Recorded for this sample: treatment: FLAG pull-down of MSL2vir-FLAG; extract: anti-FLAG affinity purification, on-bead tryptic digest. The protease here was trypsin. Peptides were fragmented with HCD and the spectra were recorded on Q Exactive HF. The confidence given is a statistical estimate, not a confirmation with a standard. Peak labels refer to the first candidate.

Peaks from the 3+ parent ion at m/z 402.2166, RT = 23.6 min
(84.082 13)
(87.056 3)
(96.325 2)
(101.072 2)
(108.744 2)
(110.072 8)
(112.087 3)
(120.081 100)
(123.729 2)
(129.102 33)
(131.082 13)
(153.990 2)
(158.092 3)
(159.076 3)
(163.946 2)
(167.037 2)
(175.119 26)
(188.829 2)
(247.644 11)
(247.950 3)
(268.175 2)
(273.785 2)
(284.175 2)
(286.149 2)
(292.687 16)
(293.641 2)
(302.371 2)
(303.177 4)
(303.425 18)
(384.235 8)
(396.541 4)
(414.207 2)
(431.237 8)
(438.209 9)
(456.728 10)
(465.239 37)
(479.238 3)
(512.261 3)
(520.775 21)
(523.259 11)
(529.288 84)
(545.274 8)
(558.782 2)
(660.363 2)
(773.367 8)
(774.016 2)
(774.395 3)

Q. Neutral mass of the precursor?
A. Neutral mass = 3 × (m/z − 1.00728) = 1203.628 Da.

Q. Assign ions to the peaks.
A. 175.119 = y1 | 303.177 = y2 | 431.237 = y3 | 545.274 = y4 | 773.367 = y6 | 465.239 = y7++ | 529.288 = y8++ | 660.363 = b5 | 774.395 = b6 | 158.092 = y1-NH3 | 286.149 = y2-NH3 | 414.207 = y3-NH3 | 456.728 = y7-NH3++ | 520.775 = y8-NH3++ | 396.541 = prec-NH3+++ | 84.082 = immonium K-NH3 | 87.056 = immonium N | 101.072 = immonium Q | 112.087 = immonium R-NH3 | 120.081 = immonium F

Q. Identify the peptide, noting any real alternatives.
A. FKRPMNQQR, probability 0.99